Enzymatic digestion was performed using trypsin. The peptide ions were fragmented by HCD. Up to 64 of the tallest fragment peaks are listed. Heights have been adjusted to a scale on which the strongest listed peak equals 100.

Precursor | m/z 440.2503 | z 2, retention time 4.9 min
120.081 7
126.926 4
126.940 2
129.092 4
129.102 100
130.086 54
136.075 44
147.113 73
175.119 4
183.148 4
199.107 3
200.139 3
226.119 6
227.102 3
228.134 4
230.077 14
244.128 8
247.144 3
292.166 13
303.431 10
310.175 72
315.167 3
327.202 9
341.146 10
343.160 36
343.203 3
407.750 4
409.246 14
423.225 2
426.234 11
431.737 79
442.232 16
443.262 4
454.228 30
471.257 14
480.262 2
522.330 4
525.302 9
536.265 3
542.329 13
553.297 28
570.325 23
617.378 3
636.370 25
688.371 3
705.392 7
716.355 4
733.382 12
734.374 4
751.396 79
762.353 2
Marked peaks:
129.10 y1-H2O
751.40 y6
431.74 precursor-NH3(2+)
147.11 y1
310.18 y2
130.09 y1-NH3
136.08 Y immonium
343.16 int DNL
454.23 b4-NH3
553.30 b5-NH3
636.37 y5
570.33 b5
442.23 int DNLV
409.25 y3
230.08 int DN
471.26 b4
292.17 y2-H2O
542.33 a5
733.38 b6
341.15 b3-NH3
327.20 int NLV
244.13 b2
705.39 a6
226.12 b2-H2O
522.33 y4
443.26 a4
716.36 b6-NH3
734.37 y6-NH3
228.13 int NL
227.10 b2-NH3
200.14 int NL-CO
Candidate: KDNLVYK
Assignment confidence: confident
Competing matches: none in contention
PTMs: none; Molecular formula: C40H66N10O12; Precursor mass error: -0.1 ppm; Intensity explained: 90%; Backbone bonds with an ion: 6 of 6; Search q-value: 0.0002; Order taken from the database: none